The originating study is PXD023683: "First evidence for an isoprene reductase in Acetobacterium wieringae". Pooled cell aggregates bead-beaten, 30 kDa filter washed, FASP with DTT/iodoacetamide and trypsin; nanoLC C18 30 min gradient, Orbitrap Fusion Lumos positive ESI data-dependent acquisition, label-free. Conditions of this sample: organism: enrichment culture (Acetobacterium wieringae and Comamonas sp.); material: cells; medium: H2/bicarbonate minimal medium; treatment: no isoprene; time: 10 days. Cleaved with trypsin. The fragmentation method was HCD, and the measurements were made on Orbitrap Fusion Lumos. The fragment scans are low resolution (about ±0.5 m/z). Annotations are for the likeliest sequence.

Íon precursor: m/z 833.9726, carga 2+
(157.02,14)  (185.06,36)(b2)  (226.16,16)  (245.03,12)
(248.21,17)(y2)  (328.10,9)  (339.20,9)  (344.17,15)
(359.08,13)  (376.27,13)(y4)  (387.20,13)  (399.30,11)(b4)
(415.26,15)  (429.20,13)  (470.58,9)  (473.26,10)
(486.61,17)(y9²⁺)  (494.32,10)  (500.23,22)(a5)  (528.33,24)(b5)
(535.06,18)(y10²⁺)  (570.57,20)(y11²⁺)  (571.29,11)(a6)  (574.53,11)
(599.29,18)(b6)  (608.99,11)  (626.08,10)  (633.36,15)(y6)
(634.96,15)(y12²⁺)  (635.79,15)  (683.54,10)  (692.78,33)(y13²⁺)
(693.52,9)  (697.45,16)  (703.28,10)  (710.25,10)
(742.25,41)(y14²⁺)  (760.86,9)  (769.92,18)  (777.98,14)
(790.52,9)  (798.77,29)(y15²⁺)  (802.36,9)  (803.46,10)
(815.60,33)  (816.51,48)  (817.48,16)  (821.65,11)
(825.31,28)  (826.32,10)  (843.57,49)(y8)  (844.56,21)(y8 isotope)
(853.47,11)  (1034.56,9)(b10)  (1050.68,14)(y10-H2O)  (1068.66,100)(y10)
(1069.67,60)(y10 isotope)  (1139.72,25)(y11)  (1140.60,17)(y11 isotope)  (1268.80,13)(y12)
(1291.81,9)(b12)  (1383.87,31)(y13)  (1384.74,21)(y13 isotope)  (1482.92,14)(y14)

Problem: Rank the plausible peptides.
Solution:
- ALVDEAPKPLKEGATK | 99%

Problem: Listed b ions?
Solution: b2, b4, b5, b6, b10 and b12.